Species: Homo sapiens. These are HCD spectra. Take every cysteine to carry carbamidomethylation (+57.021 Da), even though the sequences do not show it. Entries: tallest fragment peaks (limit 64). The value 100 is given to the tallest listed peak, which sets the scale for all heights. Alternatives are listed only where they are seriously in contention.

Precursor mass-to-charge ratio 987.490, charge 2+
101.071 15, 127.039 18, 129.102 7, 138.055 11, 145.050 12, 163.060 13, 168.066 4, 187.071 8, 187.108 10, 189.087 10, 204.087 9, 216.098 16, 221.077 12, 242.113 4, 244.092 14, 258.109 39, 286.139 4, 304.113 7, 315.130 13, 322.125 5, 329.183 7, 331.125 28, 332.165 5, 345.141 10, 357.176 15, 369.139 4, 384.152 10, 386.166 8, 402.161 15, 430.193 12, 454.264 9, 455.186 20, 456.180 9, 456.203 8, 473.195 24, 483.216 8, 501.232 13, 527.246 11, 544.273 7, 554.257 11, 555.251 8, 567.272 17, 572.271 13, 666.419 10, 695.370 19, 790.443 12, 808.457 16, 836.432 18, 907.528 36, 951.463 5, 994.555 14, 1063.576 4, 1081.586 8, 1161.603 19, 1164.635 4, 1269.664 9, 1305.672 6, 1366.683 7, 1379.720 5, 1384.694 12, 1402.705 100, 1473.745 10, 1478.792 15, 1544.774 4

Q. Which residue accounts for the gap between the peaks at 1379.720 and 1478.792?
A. The interval measures 99.072 and matches valine (V), residue mass 99.068.

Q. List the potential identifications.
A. VSQDAAPGSPLDKLVSSTSD
How sure: confident, 99%
Not ruled out: none in contention

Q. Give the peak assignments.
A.
immonium Q 101.071
b2 187.108
y2 221.077
internal PGS 242.113
internal DAA 258.109
y3-18 304.113
internal QDA 315.130
y3 322.125
internal SQD 331.125
internal QDAA 386.166
internal SQDA 402.161
b4 430.193
internal PLDK 454.264
b5-18 483.216
b5 501.232
a6 544.273
b6-18 554.257
b6 572.271
internal PLDKLV 666.419
y8 836.432
y9 951.463
y11 1161.603
y13 1305.672
b14 1379.720
y14-18 1384.694
y14 1402.705
y15 1473.745
b15 1478.792
y16 1544.774

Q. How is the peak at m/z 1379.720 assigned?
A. m/z: 1379.720 | Ion: b14 | Description: the first 14 residues (VSQDAAPGSPLDKL), charge 1+

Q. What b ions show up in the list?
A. b2, b4, b5, b6, b14 and b15.